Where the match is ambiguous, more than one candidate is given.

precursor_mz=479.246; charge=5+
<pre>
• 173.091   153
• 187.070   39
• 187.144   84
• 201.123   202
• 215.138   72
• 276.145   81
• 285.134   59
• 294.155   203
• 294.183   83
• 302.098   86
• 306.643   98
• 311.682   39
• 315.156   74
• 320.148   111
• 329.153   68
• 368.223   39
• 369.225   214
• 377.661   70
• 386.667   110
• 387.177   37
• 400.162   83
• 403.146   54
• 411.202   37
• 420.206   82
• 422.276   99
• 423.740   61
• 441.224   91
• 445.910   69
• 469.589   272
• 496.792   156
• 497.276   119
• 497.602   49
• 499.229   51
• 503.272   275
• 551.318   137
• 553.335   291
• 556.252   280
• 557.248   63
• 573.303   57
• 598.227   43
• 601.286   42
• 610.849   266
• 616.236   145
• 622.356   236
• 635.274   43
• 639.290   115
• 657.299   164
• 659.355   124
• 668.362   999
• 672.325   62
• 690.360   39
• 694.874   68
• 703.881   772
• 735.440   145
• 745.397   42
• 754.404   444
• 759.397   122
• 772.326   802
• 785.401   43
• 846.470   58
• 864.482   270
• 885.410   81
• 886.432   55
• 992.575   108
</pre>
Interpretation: GVHFDTDLTADDLKELAEKFK
Chance of being right: 99%
Mods: none | Molecular formula: C107H166N26O36 | Intensity explained: 86% | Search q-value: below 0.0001 | Protein: PEP/pyruvate-binding domain-containing protein (WMQ36_27555, A0ABV1DEB4) | Protein positions: 164-184 | Neutral mass: 2391.194 Da
Assigned peaks: y2 at 294.183, y3 at 422.276, y4 at 551.318, y5 at 622.356, y5++ at 311.682, y6 at 735.440, y6++ at 368.223, y7 at 864.482, y8 at 992.575, y8++ at 496.792, y9++ at 553.335, y9+++ at 369.225, y10++ at 610.849, y11++ at 668.362, y11+++ at 445.910, y12++ at 703.881, y12+++ at 469.589, y13++ at 754.404, y13+++ at 503.272, b3 at 294.155, b4 at 441.224, b5 at 556.252, b6 at 657.299, b6++ at 329.153, b7 at 772.326, b7++ at 386.667, b8 at 885.410, y7-H2O at 846.470, y7-H2O++ at 423.740, y11-H2O++ at 659.355, y12-H2O++ at 694.874, y13-H2O++ at 745.397, b3-H2O at 276.145, b6-H2O at 639.290, b6-H2O++ at 320.148, b7-H2O++ at 377.661, b12-H2O++ at 635.274, TA internal at 173.091, AD internal at 187.070, LT-CO internal at 187.144, LT internal at 215.138, HF internal at 285.134, ADD internal at 302.098, HFD internal at 400.162, TADD internal at 403.146, VHFD internal at 499.229

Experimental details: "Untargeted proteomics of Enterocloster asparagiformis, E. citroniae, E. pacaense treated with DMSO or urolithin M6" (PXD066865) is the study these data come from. The protein sample was treated with trypsin for digestion. Measured on Orbitrap Fusion.